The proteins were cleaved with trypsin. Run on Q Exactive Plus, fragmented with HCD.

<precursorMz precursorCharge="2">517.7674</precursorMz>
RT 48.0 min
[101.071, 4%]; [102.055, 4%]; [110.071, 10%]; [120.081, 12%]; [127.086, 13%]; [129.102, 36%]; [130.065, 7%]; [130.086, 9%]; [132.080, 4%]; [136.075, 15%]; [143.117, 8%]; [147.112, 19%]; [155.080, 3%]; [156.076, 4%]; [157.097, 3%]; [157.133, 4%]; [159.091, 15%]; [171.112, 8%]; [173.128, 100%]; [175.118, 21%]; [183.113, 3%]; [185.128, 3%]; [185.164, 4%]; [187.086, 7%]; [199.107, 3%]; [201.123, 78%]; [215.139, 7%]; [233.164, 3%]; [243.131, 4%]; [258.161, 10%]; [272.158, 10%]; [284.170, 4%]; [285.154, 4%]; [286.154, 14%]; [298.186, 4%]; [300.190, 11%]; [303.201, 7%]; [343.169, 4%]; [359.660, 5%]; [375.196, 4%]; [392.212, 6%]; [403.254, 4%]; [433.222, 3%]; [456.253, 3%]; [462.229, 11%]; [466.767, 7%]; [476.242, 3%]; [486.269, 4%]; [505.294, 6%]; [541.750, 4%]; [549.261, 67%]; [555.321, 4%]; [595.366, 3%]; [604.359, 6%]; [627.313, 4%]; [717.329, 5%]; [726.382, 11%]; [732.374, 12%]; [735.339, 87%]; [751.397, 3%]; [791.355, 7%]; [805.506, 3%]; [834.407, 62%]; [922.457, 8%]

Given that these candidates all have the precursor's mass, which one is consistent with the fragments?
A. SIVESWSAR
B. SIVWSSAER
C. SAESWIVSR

B, SIVWSSAER. The matched b and y ions number 5 for A, 9 for B and 1 for C.

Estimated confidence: firm
Fragment ions: 175.118 [y1], 375.196 [y3], 462.229 [y4], 549.261 [y5], 735.339 [y6], 834.407 [y7], 201.123 [b2], 300.190 [b3], 486.269 [b4], 717.329 [y6-H2O], 359.660 [y6-NH3(2+)], 183.113 [b2-H2O], 173.128 [a2], 258.161 [int VW-CO], 286.154 [int VW], 102.055 [imm E], 159.091 [imm W]